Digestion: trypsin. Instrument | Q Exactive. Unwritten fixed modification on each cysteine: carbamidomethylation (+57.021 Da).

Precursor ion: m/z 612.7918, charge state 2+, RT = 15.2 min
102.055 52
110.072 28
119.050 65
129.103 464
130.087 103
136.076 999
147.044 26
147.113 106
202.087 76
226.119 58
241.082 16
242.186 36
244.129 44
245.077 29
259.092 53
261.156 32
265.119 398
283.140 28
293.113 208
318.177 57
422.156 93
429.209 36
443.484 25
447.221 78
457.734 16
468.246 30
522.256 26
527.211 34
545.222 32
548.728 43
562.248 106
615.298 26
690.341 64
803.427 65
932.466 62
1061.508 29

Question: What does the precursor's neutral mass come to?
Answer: Result 1223.569 Da; calc: (m/z − 1.00728) × 2.

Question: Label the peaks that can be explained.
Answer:
* 102.055 = immonium E
* 129.103 = y1-H2O
* 130.087 = y1-NH3
* 136.076 = immonium Y
* 147.113 = y1
* 241.082 = internal EE-H2O
* 242.186 = internal LK
* 244.129 = y2-NH3
* 245.077 = internal DE
* 259.092 = internal EE
* 261.156 = y2
* 265.119 = a2
* 293.113 = b2
* 318.177 = y3
* 422.156 = b3
* 429.209 = y4-H2O
* 447.221 = y4
* 457.734 = y8-H2O(2+)
* 522.256 = y9-H2O(2+)
* 545.222 = y5-NH3
* 562.248 = y5
* 690.341 = y6
* 803.427 = y7
* 932.466 = y8
* 1061.508 = y9

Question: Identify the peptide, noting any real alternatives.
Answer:
* YEELKDEGNK (99%)

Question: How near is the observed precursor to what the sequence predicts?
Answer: The computed m/z is 612.7908; the error is therefore +1.7 ppm.

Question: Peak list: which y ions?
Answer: y1, y2, y3, y4, y5, y6, y7, y8 and y9.

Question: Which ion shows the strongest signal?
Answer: m/z 136.076 is due to immonium Y, that is, the immonium ion of tyrosine.